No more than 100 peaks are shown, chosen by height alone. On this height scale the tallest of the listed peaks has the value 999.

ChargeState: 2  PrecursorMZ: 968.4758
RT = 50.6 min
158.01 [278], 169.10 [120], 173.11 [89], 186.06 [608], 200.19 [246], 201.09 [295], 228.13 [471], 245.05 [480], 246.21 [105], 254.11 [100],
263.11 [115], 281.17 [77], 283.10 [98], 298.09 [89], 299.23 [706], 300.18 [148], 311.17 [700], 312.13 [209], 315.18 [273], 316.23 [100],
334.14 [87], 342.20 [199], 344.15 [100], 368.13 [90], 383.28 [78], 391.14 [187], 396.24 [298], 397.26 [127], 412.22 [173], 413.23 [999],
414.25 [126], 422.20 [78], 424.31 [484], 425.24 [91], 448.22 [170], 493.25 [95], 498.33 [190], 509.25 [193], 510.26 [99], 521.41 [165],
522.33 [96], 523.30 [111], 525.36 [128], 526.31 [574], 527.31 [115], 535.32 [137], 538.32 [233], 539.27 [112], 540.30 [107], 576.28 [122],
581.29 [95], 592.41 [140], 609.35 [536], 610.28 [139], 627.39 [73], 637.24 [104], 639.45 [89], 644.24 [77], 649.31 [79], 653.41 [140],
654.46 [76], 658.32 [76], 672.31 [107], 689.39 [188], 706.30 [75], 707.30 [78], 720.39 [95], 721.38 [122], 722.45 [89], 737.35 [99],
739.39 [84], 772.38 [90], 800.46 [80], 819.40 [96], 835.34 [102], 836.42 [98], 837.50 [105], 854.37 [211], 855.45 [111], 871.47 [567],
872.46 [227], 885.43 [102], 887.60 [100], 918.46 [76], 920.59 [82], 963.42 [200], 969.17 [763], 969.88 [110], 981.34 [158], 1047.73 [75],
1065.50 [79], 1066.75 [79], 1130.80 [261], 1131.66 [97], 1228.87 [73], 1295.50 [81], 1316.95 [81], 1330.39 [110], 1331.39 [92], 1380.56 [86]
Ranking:
1. NAINIYFTQPVNINAED - 0.99
PTMs: none
Calculated monoisotopic mass: 1934.9374 Da
Explained intensity: 39%
Bond coverage: 10 of 16
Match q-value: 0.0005
Species: Ruminiclostridium cellulolyticum
Termini: one end was not made by the enzyme
Order not fixed by the main ion series: N1-A2, T8-Q9, P10-I13, E16-D17
Fragment annotation: 263.11 y2, 334.14 y3, 448.22 y4, 871.47 y8, 186.06 b2, 299.23 b3, 413.23 b4, 526.31 b5, 689.39 b6, 836.42 b7, 1065.50 b9, 245.05 y2-H2O, 658.32 y6-NH3, 854.37 y8-NH3, 169.10 b2-NH3, 281.17 b3-H2O, 396.24 b4-NH3, 509.25 b5-NH3, 672.31 b6-NH3, 819.40 b7-NH3, 1047.73 b9-H2O, 158.01 a2, 498.33 a5, 414.25 b4 M+1, 527.31 b5 M+1, 855.45 y8-NH3 M+1, 872.46 y8 M+1

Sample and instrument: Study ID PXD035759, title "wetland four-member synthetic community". Sample conditions: organism: Ruminiclostridium cellulolyticum + Desulfovibrio vulgaris + Methanospirillum hungatei + Methanosaeta concilii; strain: H10 + Hildenborough + JF-1 + GP6; material: cells (quad-culture cell pellet); medium: modified VM medium with 10 g/L cellulose. The enzyme used for digestion was trypsin. Acquisition details: instrument LTQ Orbitrap Elite, fragmentation HCD. Fragment tolerance: 0.5 m/z.